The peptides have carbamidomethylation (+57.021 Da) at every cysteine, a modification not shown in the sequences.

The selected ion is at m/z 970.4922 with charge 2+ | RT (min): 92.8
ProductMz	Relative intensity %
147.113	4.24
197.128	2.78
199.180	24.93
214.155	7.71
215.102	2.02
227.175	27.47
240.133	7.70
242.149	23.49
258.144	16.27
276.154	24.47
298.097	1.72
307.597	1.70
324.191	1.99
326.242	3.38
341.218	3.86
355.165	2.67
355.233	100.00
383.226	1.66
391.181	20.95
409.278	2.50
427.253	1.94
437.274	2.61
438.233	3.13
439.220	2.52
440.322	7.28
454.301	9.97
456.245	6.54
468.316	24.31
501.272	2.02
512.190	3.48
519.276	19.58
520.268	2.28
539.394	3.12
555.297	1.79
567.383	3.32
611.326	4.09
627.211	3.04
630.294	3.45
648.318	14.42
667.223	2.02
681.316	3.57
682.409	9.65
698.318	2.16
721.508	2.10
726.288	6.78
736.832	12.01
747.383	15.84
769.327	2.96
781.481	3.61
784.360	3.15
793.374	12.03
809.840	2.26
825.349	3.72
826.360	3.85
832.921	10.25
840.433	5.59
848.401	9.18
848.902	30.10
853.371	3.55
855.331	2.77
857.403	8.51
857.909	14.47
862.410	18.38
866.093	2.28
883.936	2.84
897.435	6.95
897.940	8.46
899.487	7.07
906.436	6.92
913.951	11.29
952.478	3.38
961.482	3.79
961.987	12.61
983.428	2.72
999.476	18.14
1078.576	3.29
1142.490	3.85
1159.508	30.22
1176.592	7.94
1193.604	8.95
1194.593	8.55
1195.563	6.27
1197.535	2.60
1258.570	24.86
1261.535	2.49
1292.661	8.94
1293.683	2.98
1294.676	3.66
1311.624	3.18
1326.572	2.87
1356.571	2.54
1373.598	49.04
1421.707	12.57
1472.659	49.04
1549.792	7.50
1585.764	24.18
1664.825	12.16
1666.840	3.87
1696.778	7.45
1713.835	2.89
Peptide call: ILQIVDVCHDVEKDEK
Confidence: 99%
Modifications: only the fixed ones; Monoisotopic mass: 1938.9721 Da; Error: -1.1 ppm; Intensity explained: 83%; Backbone bonds with an ion: 15 of 15; Species: Homo sapiens; Neutral mass: 1938.970 Da; Order not shown by the fragments: none
Peak identities: 147.113 y1+, 199.180 a2+, 214.155 internal LQ-CO, 215.102 internal VD, 227.175 b2+, 242.149 internal LQ, 258.144 y2-H2O+, 276.154 y2+, 298.097 internal CH, 341.218 internal QIV, 355.233 b3+, 391.181 y3+, 427.253 internal IVDV, 440.322 a4+, 454.301 internal LQIV, 456.245 internal QIVD, 468.316 b4+, 501.272 y4-H2O+, 512.190 internal DVCH, 519.276 y4+, 567.383 b5+, 648.318 y5+, 682.409 b6+, 736.832 y12++, 747.383 y6+, 781.481 b7+, 784.360 y13-H2O++, 793.374 y13++, 832.921 b14++, 848.401 y14-H2O++, 848.902 y14-NH3++, 857.403 y14++, 857.909 y14++ isotope, 862.410 y7+, 897.435 b15++, 897.940 b15++ isotope, 913.951 y15++, 961.482 parent-H2O++, 961.987 parent-NH3++, 999.476 y8+, 1078.576 b9+, 1142.490 y9-NH3+, 1159.508 y9+, 1193.604 b10+, 1258.570 y10+, 1292.661 b11+, 1356.571 y11-NH3+, 1373.598 y11+, 1421.707 b12+, 1472.659 y12+, 1549.792 b13+, 1585.764 y13+, 1664.825 b14+, 1696.778 y14-NH3+

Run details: Sample source (organism): Homo sapiens. The sample: strain: K562; treatment: none (nuclear proteome); extract: nuclear extract, FASP digest; method: label-free, SAX fractionation; fraction: SAX pH 6. Ions fragmented via HCD.